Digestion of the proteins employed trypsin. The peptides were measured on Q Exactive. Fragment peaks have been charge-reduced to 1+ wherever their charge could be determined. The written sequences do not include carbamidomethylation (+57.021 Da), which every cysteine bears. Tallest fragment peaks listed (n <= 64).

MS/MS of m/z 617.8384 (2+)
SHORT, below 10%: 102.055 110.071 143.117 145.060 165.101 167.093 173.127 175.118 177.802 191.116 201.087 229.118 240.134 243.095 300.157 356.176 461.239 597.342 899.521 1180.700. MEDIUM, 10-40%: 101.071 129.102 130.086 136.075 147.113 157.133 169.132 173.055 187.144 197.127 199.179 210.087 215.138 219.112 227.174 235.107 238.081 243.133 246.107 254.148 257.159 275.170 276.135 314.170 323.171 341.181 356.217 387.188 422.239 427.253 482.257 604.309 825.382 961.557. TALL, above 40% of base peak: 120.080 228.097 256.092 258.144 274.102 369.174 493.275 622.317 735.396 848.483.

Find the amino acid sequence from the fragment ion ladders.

The precursor's neutral mass is 1233.662 Da, given m/z 617.8384 and charge 2+.

y ladder, starting at 19.018 for water plus a proton, read from the C-terminus:
y1 147.113: +128.095 = K
y2 275.170: +128.057 = Q
y3 422.239: +147.069 = F
y4 493.275: +71.036 = A
y5 622.317: +129.042 = E
y6 735.396: +113.079 = L/I
y7 848.483: +113.087 = L/I
y8 961.557: +113.074 = L/I
Gap from the last y ion to MH+: 273.11 = perhaps C(+57.02) + L/I, or S + W (order unknown)

We read the b series from the N-terminus, starting from a proton (1.007):
b2 173.055: +172.048 = perhaps D + G (order unknown)
b3 274.102: +101.047 = T
b4 387.188: +113.086 = L/I

Together the steps give (172.048 Da)TLLLEAFQK, with each open stretch written as its mass. L is written for L/I.

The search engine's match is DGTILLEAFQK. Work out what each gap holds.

Gap 172.048 -> DG (172.048)
Calculated mass 1233.661 Da; observed 1233.662 Da.

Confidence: 99%
Fragment annotation:
- immonium Q, 101.07
- immonium E, 102.06
- immonium F, 120.08
- y1-H2O, 129.10
- y1-NH3, 130.09
- a2, 145.06
- y1, 147.11
- b2, 173.06
- internal-TI-CO, 187.14
- internal-AF-CO, 191.12
- internal-TI-H2O, 197.13
- internal-IL-CO, 199.18
- internal-EA, 201.09
- internal-TI, 215.14
- internal-AF, 219.11
- internal-IL, 227.17
- internal-LE, 243.13
- a3, 246.11
- b3-H2O, 256.09
- y2-H2O, 257.16
- y2-NH3, 258.14
- b3, 274.10
- y2, 275.17
- internal-FQ, 276.14
- internal-LEA, 314.17
- internal-LLE, 356.22
- b4-H2O, 369.17
- b4, 387.19
- y3, 422.24
- internal-LLEA, 427.25
- internal-LEAF, 461.24
- b5-H2O, 482.26
- y4, 493.28
- y5-H2O, 604.31
- y5, 622.32
- y6, 735.40
- y7, 848.48
- y8, 961.56